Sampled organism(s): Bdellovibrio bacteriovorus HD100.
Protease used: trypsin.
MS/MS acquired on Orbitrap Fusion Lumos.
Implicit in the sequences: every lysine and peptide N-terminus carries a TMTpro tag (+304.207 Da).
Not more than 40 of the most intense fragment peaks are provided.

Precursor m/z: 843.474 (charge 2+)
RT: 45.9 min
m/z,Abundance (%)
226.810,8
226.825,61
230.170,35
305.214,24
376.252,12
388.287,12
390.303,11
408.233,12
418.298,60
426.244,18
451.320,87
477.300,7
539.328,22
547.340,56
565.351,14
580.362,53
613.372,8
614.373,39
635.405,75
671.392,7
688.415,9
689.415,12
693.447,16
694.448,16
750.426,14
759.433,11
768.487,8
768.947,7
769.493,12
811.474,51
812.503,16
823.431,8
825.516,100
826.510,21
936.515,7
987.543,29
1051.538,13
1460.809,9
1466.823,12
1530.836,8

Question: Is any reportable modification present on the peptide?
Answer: Yes, the following: oxidation on M4.

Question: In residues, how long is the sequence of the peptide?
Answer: 10 amino acid residues.

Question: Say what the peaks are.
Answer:
451.320,y1
635.405,y3
750.426,y4
376.252,b1
477.300,b2
823.431,b5
936.515,b6
1051.538,b7
759.433,b5-CH4SO
987.543,b7-CH4SO
811.474,parent-CH4SO(2+)
305.214,intact tag

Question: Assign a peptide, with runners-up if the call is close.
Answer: ATAM(ox)QIDPSK [near certain]

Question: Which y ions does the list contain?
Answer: y1, y3 and y4.

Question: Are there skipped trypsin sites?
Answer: No site was missed.

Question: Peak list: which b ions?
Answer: b1, b2, b5, b6 and b7.

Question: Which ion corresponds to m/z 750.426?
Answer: The peak at m/z 750.426 is y4: the last 4 residues (DPSK), charge 1+.